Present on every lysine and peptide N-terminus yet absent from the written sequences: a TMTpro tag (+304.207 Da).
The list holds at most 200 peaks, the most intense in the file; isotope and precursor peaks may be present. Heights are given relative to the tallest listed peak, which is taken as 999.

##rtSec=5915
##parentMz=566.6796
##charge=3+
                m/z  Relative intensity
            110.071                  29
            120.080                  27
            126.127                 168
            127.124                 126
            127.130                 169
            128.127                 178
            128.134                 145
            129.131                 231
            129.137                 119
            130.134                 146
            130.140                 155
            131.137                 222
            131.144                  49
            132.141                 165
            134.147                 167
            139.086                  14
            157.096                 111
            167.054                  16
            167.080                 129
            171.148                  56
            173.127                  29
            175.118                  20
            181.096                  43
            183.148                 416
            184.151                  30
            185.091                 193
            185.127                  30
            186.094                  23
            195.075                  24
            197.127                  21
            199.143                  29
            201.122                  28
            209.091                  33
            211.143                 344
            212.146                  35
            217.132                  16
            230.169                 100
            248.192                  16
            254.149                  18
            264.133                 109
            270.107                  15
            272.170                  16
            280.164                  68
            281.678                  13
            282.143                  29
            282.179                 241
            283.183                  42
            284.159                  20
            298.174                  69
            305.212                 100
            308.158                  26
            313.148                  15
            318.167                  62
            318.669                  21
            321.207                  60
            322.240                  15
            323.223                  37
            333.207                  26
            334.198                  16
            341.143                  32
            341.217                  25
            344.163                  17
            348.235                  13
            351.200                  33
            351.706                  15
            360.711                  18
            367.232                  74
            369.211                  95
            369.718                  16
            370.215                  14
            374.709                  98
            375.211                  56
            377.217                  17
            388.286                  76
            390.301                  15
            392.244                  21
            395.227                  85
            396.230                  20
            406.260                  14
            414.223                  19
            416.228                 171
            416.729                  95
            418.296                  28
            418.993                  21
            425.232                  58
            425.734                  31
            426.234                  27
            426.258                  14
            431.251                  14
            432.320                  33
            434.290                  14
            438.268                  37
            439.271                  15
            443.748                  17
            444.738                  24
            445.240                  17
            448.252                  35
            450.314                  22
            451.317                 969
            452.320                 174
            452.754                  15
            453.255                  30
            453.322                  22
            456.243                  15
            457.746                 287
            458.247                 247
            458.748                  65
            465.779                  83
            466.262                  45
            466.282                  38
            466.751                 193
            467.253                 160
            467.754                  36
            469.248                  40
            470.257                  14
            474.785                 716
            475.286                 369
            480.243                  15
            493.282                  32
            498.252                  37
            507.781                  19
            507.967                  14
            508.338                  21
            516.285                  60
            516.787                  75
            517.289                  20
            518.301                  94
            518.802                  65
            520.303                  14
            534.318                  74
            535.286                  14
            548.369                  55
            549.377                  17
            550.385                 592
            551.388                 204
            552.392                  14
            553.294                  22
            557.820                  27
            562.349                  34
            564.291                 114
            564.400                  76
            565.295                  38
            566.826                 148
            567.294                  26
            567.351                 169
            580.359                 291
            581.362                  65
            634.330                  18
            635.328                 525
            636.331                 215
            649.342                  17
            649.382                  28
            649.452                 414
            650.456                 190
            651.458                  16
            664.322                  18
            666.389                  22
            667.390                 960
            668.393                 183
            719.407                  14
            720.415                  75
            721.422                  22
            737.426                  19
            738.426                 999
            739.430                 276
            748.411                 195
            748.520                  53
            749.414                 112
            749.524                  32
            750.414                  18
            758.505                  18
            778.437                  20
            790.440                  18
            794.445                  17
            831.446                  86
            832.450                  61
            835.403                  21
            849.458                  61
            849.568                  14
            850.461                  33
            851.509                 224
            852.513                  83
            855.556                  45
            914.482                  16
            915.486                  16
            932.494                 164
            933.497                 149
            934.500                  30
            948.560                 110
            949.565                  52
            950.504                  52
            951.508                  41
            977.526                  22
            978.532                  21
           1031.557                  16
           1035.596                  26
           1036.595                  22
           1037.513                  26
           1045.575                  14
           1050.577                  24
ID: SGDALTTVVVK (high, 99%)
Modified residues: only the fixed ones; Chemical formula: C63[13C]14H134N14[15N]4O23; Calculated monoisotopic mass: 1697.0220 Da; Precursor mass error: -3.0 ppm; Matched intensity: 38%; Backbone bonds with an ion: 9 of 10; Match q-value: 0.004
Interpreted peaks: 451.317 is y1+, 550.385 is y2+, 649.452 is y3+, 748.520 is y4+, 849.568 is y5+, 392.244 is b1+, 564.291 is b3+, 635.328 is b4+, 748.411 is b5+, 849.458 is b6+, 950.504 is b7+, 434.290 is y1-NH3+, 431.251 is b2-H2O+, 831.446 is b6-H2O+, 932.494 is b7-H2O+, 1031.557 is b8-H2O+, 720.415 is a5+, 305.212 is whole tag, 126.127 is reporter ion, 127.124 is reporter ion, 127.130 is reporter ion, 128.127 is reporter ion, 128.134 is reporter ion, 129.131 is reporter ion, 129.137 is reporter ion, 130.134 is reporter ion, 130.140 is reporter ion, 131.137 is reporter ion, 131.144 is reporter ion, 132.141 is reporter ion, 134.147 is reporter ion, 452.320 is y1+ M+1, 453.322 is y1+ M+2, 551.388 is y2+ M+1, 552.392 is y2+ M+2, 565.295 is b3+ M+1, 636.331 is b4+ M+1, 650.456 is y3+ M+1, 651.458 is y3+ M+2, 721.422 is a5+ M+1, 749.414 is b5+ M+1, 749.524 is y4+ M+1, 750.414 is b5+ M+2, 832.450 is b6-H2O+ M+1, 850.461 is b6+ M+1, 933.497 is b7-H2O+ M+1, 934.500 is b7-H2O+ M+2, 951.508 is b7+ M+1

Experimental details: Sample conditions: fraction: 7. Digestion of the proteins employed trypsin. Fragmentation type: HCD.